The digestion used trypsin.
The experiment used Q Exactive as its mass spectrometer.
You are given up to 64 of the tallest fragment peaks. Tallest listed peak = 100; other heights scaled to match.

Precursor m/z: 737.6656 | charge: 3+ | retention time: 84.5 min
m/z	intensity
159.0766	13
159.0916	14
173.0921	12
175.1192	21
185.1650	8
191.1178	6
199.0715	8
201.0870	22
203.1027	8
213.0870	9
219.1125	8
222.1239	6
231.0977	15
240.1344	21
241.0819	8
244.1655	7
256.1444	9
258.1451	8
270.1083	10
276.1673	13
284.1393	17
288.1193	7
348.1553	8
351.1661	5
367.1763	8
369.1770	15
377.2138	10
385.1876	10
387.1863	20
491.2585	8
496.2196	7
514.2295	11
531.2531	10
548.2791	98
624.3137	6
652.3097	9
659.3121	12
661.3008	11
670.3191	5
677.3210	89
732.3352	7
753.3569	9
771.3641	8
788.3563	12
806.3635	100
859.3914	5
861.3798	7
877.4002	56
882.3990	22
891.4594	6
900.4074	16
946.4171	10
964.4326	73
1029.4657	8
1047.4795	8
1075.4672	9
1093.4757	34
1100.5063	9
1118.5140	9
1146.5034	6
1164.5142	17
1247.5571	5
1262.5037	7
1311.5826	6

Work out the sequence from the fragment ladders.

The neutral mass is 2209.975 Da for the 3+ precursor at m/z 737.6656.

From a start of water plus a proton (19.018), the y ions read from the C-terminal end:
y1 175.1192: +156.1014 = R
y2 276.1673: +101.0481 = T
y3 377.2138: +101.0465 = T
y4 491.2585: +114.0447 = N
y5 548.2791: +57.0206 = G
y6 677.3210: +129.0419 = E
y7 806.3635: +129.0425 = E
y8 877.4002: +71.0367 = A
y9 964.4326: +87.0324 = S
y10 1093.4757: +129.0431 = E
y11 1164.5142: +71.0385 = A
y12 1311.5826: +147.0684 = F
Beyond the last y ion, up to the whole peptide (MH+): 899.40 = a stretch of undetermined residues

Reading from the N-terminal end, the b series starts at a proton (1.007):
b2 258.1451: +257.1378 = possibly E + K, or R + T (order not shown)
b3 387.1863: +129.0412 = E
b5 670.3191: +283.1328 = possibly P + W (order not shown)
b6 771.3641: +101.0450 = T
b7 900.4074: +129.0433 = E
b8 1047.4795: +147.0721 = F
b9 1118.5140: +71.0345 = A
b10 1247.5571: +129.0431 = E

What the steps support is [gap 257.1378]E[gap 283.1328]TEFAESAEEGNTTR; they leave the rest open.

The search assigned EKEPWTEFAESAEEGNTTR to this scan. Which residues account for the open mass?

EK weighs 257.138, for the gap of 257.1378.
PW weighs 283.132, for the gap of 283.1328.
Calculated mass 2209.976 Da; observed 2209.975 Da.

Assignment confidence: 0.99
Peak assignments:
159.0766 int SA
159.0916 imm W
173.0921 int AE-CO
175.1192 y1
191.1178 int FA-CO
201.0870 int AE
203.1027 int TT
213.0870 int TE-H2O
219.1125 int FA
231.0977 int TE
240.1344 b2-H2O
256.1444 int PW-CO
258.1451 b2
270.1083 int AES-H2O
276.1673 y2
284.1393 int PW
288.1193 int AES
348.1553 int EFA
367.1763 int PWT-H2O
369.1770 b3-H2O
377.2138 y3
385.1876 int PWT
387.1863 b3
491.2585 y4
514.2295 int EPWT
531.2531 y5-NH3
548.2791 y5
652.3097 b5-H2O
659.3121 y6-H2O
661.3008 int PWTEF
670.3191 b5
677.3210 y6
732.3352 int PWTEFA
753.3569 b6-H2O
771.3641 b6
788.3563 y7-H2O
806.3635 y7
859.3914 y8-H2O
877.4002 y8
882.3990 b7-H2O
900.4074 b7
946.4171 y9-H2O
964.4326 y9
1029.4657 b8-H2O
1047.4795 b8
1075.4672 y10-H2O
1093.4757 y10
1100.5063 b9-H2O
1118.5140 b9
1146.5034 y11-H2O
1164.5142 y11
1247.5571 b10
1311.5826 y12